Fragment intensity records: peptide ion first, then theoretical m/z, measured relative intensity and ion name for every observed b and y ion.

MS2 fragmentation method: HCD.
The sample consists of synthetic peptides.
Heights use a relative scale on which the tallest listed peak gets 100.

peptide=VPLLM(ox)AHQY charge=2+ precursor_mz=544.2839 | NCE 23
BEGIN PEAKS
> 494.750|100 y8^2
> 453.747|18 b8^2
> 891.439|15 y7
> 197.128|8 b2
> 778.355|8 y6
> 988.492|8 y8
> 665.271|7 y5
> 310.140|5 y2
> 446.223|5 y7^2
> 310.213|4 b3
> 182.081|3 y1
> 423.297|3 b4
> 518.236|3 y4
> 447.199|2 y3
> 570.332|2 b5
> 641.369|1 b6
END PEAKS

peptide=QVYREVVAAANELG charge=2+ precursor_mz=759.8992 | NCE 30
BEGIN PEAKS
> 665.841|100 b12^2
> 473.261|93 b8^2
> 874.478|78 b7
> 945.515|73 b8
> 1016.552|73 b9
> 508.780|71 b9^2
> 1087.589|65 b10
> 437.743|45 b7^2
> 775.410|41 b6
> 1330.675|34 b12
> 544.298|26 b10^2
> 1201.632|22 b11
> 189.123|18 y2
> 676.341|14 b5
> 547.299|7 b4
> 228.134|5 b2
> 432.209|5 y4
> 601.320|5 b11^2
> 645.320|5 y7
> 318.166|4 y3
> 503.246|3 y5
END PEAKS

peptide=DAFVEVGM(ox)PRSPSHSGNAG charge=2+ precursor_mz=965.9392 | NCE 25
BEGIN PEAKS
> 928.423|100 b18^2
> 1066.502|61 y11
> 892.905|58 b17^2
> 334.140|49 b3
> 562.251|39 b5
> 908.426|35 y18^2
> 1270.559|34 y13
> 807.372|31 b15^2
> 799.373|29 y16^2
> 749.839|28 y15^2
> 872.907|28 y17^2
> 685.318|26 y14^2
> 433.208|25 b4
> 865.376|23 b8
> 763.856|20 b14^2
> 718.341|19 b7
> 661.319|17 b6
> 726.317|14 y8
> 405.173|13 y5
> 542.232|13 y6
> 1369.628|12 y14
> 835.883|11 b16^2
> 813.349|9 y9
> 635.783|8 y13^2
> 1205.562|8 b11
> 1213.538|7 y12
> 1389.647|6 b13
> 1118.530|5 b10
> 187.071|4 b2
> 1498.670|4 y15
> 1526.706|3 b14
END PEAKS

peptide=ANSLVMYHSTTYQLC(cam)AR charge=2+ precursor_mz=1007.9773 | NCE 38
BEGIN PEAKS
> 1099.520|100 y9
> 273.119|95 b3
> 1236.579|68 y10
> 186.087|48 b2
> 1399.642|42 y11
> 1012.488|39 y8
> 175.119|36 y1
> 386.203|26 b4
> 1530.683|24 y12
> 911.440|21 y7
> 647.329|18 y5
> 810.393|18 y6
> 406.187|9 y3
> 485.272|9 b5
> 618.793|9 y10^2
> 1629.751|8 y13
END PEAKS